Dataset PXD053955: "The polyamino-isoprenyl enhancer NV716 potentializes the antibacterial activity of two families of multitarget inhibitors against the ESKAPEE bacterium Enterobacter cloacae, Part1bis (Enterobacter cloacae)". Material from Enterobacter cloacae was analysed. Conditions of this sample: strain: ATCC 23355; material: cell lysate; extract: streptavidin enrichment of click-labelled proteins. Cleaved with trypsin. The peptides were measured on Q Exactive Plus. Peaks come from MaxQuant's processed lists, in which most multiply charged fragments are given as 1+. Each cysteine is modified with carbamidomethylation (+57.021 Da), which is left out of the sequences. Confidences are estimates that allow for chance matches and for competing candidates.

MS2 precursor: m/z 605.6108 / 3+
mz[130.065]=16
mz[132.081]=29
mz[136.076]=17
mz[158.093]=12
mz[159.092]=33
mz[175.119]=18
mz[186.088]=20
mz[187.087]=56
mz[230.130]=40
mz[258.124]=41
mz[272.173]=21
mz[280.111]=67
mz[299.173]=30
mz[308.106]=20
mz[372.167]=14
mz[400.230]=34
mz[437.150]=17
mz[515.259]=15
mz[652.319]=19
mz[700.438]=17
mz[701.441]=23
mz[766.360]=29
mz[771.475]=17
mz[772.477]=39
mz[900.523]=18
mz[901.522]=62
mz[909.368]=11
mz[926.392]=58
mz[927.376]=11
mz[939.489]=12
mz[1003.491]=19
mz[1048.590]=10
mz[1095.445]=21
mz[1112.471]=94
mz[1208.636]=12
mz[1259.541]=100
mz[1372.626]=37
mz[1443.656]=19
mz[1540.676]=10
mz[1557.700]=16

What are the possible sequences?
- AWNALFWCNHDQPR [firm, 99%]

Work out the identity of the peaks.
y9 (1259.541); y8 (1112.471); y7 (926.392); b2 (258.124); a2 (230.130); y10 (1372.626); y3 (400.230); W immonium (159.092); int NAL (299.173); y6 (766.360); y2 (272.173); y8-17 (1095.445); int NA (186.088); y5 (652.319); y11 (1443.656); y1 (175.119); y12 (1557.700); y4 (515.259); b3 (372.167); y1-17 (158.093); y7-17 (909.368); y12-17 (1540.676)

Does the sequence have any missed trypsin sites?
Missed cleavages: none.

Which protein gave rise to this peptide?
Alpha,alpha-phosphotrehalase (treC, A0A330GCR4), residues 315 to 328; the same sequence is also encoded elsewhere (other genes: 3).

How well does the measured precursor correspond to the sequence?
By calculation the m/z is 605.6108, which means an error of -0.1 ppm.